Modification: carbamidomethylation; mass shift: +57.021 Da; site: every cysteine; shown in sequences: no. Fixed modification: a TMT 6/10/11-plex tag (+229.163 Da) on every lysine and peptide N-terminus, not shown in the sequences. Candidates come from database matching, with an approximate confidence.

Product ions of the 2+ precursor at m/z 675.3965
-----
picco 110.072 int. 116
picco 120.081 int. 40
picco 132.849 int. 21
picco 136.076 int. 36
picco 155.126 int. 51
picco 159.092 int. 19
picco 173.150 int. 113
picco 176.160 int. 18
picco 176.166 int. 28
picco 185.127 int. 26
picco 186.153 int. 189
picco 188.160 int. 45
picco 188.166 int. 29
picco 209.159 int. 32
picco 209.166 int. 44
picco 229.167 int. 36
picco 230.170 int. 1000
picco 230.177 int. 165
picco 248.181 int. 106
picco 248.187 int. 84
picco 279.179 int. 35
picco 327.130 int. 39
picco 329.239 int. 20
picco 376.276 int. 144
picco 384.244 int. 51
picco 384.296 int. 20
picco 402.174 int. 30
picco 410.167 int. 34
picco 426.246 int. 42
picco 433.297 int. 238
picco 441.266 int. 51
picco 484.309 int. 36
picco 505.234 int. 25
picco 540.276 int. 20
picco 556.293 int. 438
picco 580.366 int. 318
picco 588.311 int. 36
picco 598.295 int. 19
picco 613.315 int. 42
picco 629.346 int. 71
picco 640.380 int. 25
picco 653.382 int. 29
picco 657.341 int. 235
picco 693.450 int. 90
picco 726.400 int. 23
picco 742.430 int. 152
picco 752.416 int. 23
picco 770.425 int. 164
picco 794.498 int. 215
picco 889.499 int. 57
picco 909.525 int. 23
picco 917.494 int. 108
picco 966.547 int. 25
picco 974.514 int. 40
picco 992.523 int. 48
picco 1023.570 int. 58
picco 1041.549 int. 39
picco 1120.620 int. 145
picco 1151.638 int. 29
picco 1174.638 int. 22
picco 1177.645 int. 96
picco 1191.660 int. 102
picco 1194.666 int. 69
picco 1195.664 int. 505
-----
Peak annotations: 376.28: y(1), 433.30: y(2), 580.37: y(3), 693.45: y(4), 794.50: y(5), 909.53: y(6), 966.55: y(7), 1023.57: y(8), 384.24: b(2), 441.27: b(3), 556.29: b(4), 657.34: b(5), 770.43: b(6), 917.49: b(7), 974.51: b(8), 752.42: b(6)-H2O, 629.35: a(5), 742.43: a(6), 889.50: a(7), 120.08: imm F, 230.17: whole tag
Proposed sequence: PGGDTIFGK, probability 99%
Mass error: +2.1 ppm
Explained intensity: 57%
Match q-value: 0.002
Protein's organism: Homo sapiens
Neutral mass: 1348.778 Da

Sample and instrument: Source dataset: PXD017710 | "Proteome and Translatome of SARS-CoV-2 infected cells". The sample was obtained from Homo sapiens. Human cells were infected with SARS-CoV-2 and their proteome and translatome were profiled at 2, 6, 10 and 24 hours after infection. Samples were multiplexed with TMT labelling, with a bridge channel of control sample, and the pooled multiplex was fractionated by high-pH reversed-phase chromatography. Recorded for this sample: run type: fraction series; material: cells; fraction: 6. Digestion: trypsin. The instrument was Q Exactive HF, and the fragmentation method was HCD.